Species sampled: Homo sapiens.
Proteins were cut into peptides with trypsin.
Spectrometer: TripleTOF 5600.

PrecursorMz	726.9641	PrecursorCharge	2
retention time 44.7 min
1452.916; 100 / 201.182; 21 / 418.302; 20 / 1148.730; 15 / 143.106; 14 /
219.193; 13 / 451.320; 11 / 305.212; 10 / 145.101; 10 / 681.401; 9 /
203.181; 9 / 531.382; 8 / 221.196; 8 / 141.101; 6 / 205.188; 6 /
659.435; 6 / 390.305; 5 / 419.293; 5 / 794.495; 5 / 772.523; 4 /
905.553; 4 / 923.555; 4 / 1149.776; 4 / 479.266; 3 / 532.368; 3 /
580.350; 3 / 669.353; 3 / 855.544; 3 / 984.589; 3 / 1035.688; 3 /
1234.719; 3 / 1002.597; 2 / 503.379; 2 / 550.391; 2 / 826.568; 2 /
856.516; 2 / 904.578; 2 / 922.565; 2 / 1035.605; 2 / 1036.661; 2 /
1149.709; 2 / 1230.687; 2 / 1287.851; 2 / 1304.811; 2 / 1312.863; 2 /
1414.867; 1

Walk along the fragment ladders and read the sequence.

At charge 2+, a precursor m/z of 726.9641 gives a neutral mass of 1451.914 Da.

The y-ion series, read from the C-terminus, with a start of 19.018 (water plus a proton):
y1 451.320: +432.302 = K(+304.21)
y2 580.350: +129.030 = E
y3 681.401: +101.051 = T
y4 794.495: +113.094 = L/I
y5 922.565: +128.070 = Q
MH+ - last y ion: 530.36 = maybe L/I + L/I, after taking off the terminal +304.21

b series, reading in from the N-terminus, initial value a proton (1.007):
b1 418.302: +417.295 = L/I with the terminal +304.21
b2 531.382: +113.080 = L/I
b3 659.435: +128.053 = Q
b4 772.523: +113.088 = L/I
b6 1002.597: +230.074 = a gap that may be E + T (this step gives no order)
Step from the final b ion to the whole peptide (MH+ - H2O): 432.31 = K(+304.21)

The matching peptide is (+304.21)-LLQLTEK(+304.21); 1451.917 Da is its calculated mass. Note that the steps do not separate L from I.

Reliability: 98%
Matched peaks: tag ion (305.212); a1 (390.305); b1 (418.302); y1 (451.320); a2 (503.379); b2 (531.382); y2 (580.350); b3 (659.435); y3 (681.401); b4 (772.523); y4 (794.495); b5-H2O (855.544); y5 (922.565); b6-H2O (984.589); b6 (1002.597); precursor (1452.916)